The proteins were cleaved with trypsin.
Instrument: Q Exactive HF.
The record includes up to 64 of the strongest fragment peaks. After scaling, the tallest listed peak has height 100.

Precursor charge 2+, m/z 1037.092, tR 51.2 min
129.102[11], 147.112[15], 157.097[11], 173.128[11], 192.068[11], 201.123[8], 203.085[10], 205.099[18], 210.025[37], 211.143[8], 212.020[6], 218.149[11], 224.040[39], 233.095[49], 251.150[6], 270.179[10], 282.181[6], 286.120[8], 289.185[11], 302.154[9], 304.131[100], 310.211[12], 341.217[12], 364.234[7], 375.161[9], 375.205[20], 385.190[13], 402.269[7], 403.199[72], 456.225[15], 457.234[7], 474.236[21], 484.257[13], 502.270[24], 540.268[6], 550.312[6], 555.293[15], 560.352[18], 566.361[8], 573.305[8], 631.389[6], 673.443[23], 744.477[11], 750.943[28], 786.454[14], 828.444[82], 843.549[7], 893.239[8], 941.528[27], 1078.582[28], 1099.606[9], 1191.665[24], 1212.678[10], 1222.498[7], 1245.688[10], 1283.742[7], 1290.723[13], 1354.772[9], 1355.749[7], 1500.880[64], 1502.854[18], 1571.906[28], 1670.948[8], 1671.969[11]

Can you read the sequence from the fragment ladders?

Precursor m/z = 1037.092, charge = 2+, neutral mass = 2072.169 Da.

y series | from C-terminus | start H2O + H+ (19.018):
y1 147.112: +128.094 = K
y2 218.149: +71.037 = A
y3 289.185: +71.036 = A
y4 402.269: +113.084 = L/I
y(n) 828.444: +426.175 = a gap that this step does not resolve
y(n) 941.528: +113.084 = L/I
y(n) 1078.582: +137.054 = H
y(n) 1191.665: +113.083 = L/I
y(n) 1290.723: +99.058 = V
y(n) 1571.906: +281.183 = a gap that this step does not resolve
Remainder from the last y ion to MH+: 501.27 = a gap that this step does not resolve

Reading from the N-terminal end, the b series starts at a proton (1.007):
b2 233.095: +232.088 = a gap that fits M + T (order open)
b3 304.131: +71.036 = A
b4 403.199: +99.068 = V
b5 502.270: +99.071 = V
b6 573.305: +71.035 = A

The complement of y 1290.723 lies 210.16 from b 573.305: a gap that fits L/I + P (order open)

Putting the steps together: (232.088 Da)AVVA(210.16 Da)VLHL(426.175 Da)LAAK. This is not a full sequence. I and L are not distinguished.

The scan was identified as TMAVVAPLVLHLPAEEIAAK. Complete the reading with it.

- TM: calculated 232.088, observed 232.088
- PL: calculated 210.137, observed 210.16
- PAEE: calculated 426.175, observed 426.175
Its calculated mass is 2072.170 Da, and the precursor gives 2072.169.

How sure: almost certain
Identified fragments: 147.11 = y1 +K, 218.15 = y2 +A, 289.19 = y3 +A, 402.27 = y4 +I, 828.44 = y8, 941.53 = y9 +L, 1078.58 = y10 +H, 1191.67 = y11 +L, 1290.72 = y12 +V, 1500.88 = y14 +PL, 750.94 = y14(2+), 1571.91 = y15 +A, 786.45 = y15(2+), 233.10 = b2 +TM, 304.13 = b3 +A, 403.20 = b4 +V, 502.27 = b5 +V, 573.31 = b6 +A, 129.10 = y1-H2O, 201.12 = y2-NH3, 286.12 = b3-H2O, 385.19 = b4-H2O, 484.26 = b5-H2O, 555.29 = b6-H2O, 205.10 = a2, 375.21 = a4, 203.09 = int(MA), 211.14 = int(PL), 251.15 = int(LH), 270.18 = int(AVV), 282.18 = int(APL), 302.15 = int(MAV), 310.21 = int(PLV), 341.22 = int(AVVA), 364.23 = int(LHL), 540.27 = int(PAEEI), 560.35 = int(PLVLH)